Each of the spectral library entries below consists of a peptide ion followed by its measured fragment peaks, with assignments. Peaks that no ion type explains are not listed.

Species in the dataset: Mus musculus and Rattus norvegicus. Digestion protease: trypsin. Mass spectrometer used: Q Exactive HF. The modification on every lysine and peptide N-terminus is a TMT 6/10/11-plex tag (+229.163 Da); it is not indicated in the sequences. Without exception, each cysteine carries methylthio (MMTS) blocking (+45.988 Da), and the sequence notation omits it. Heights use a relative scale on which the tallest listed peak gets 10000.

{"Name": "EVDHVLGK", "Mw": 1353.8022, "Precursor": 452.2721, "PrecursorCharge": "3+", "peak_mz": [110.071,185.164,213.159,230.169,331.216,346.679,355.685,359.210,376.273,405.219,430.284,433.294,446.268,458.279,546.378,573.305,645.445,682.366,692.353,710.363], "h": [10000,122,104,6797,1371,179,6240,2566,1127,865,693,6060,206,1401,7925,9570,914,517,539,3396], "label": ["H immonium","internal VL-CO","internal VL","whole tag","a1","b4-H2O^2","b4^2","b1","y1","b5^2","a2","y2","precursor-H2O^3","b2","y3","b3","y4","a4","b4-H2O","b4"]}
How sure: confident, 99%

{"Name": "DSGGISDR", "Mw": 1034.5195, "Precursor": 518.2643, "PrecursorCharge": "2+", "peak_mz": [112.086,145.059,158.091,175.070,175.118,202.080,203.065,230.169,273.118,345.195,360.149,377.174,432.226,461.252,489.247,509.257,546.269,631.357,659.354,691.334,746.385,861.410], "h": [573,383,2051,390,10000,736,698,3395,546,3009,762,576,1685,445,2309,1397,4777,2201,2535,3846,637,4874], "label": ["R-NH3 immonium","internal SG","y1-NH3","internal SD-CO","y1","internal SGG","internal SD","whole tag","y2-NH3","b1","y3-NH3","y3","b2","a3","b3","precursor-H2O^2","b4","a5","b5","y7","b6","b7"]}
How sure: confident, 99%

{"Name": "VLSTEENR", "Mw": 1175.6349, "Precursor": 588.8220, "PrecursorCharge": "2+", "peak_mz": [112.086,158.091,175.118,183.112,201.122,203.101,213.085,230.169,231.096,272.134,289.160,301.241,329.236,414.324,418.202,442.320,511.341,529.352,579.815,580.311,612.387,630.399,731.444,735.322,759.440,848.405,860.489,888.483], "h": [895,1623,3394,232,285,290,954,10000,381,1744,3035,2319,3127,213,809,2210,298,1082,796,1155,409,388,355,894,2029,1780,411,2465], "label": ["R-NH3 immonium","y1-NH3","y1","internal LS-H2O","internal LS","internal TE-CO","internal TE-H2O","whole tag","internal TE","y2-NH3","y2","a1","b1","a2","y3","b2","b3-H2O","b3","precursor-H2O^2","precursor-NH3^2","b4-H2O","b4","a5","y6","b5","y7","a6","b6"]}
How sure: confident, 99%

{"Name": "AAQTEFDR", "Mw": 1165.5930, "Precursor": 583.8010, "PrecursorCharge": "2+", "peak_mz": [112.086,120.080,157.107,158.091,175.118,200.102,230.169,273.117,273.211,301.206,344.247,372.242,420.184,437.210,500.300,574.796,601.351,702.393,730.392,866.396,877.457,992.481], "h": [589,6305,471,2613,9449,612,10000,1129,2085,4406,880,3344,1028,1135,3337,733,979,787,3233,2044,1106,4610], "label": ["R-NH3 immonium","F immonium","y1-H2O","y1-NH3","y1","internal AQ","whole tag","y2-NH3","a1","b1","a2","b2","y3-NH3","y3","b3","precursor-H2O^2","b4","a5","b5","y7","b6","b7"]}
How sure: confident, 99%

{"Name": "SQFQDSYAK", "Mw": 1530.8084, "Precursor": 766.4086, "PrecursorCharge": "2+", "peak_mz": [120.080,136.075,230.169,289.206,317.200,376.273,417.264,445.258,447.311,564.334,592.328,697.402,720.383,757.409,757.898,835.411], "h": [1566,1112,10000,1213,2412,1780,1288,1184,1218,392,488,2645,532,631,1740,2873], "label": ["F immonium","Y immonium","whole tag","a1","b1","y1","a2","b2","y2","a3","b3","y4","b4","precursor-H2O^2","precursor-NH3^2","b5"]}
How sure: confident, 99%

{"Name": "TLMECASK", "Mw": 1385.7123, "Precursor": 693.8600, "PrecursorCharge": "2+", "peak_mz": [230.169,303.221,331.216,376.274,444.298,463.303,575.339,683.338,684.853,704.381,812.377,853.377,943.414], "h": [10000,1355,1864,1455,810,318,639,272,774,669,360,256,674], "label": ["whole tag","a1","b1","y1","b2","y2","b3","y4","precursor-H2O^2","b4","y5","b5","y6"]}
How sure: confident, 99%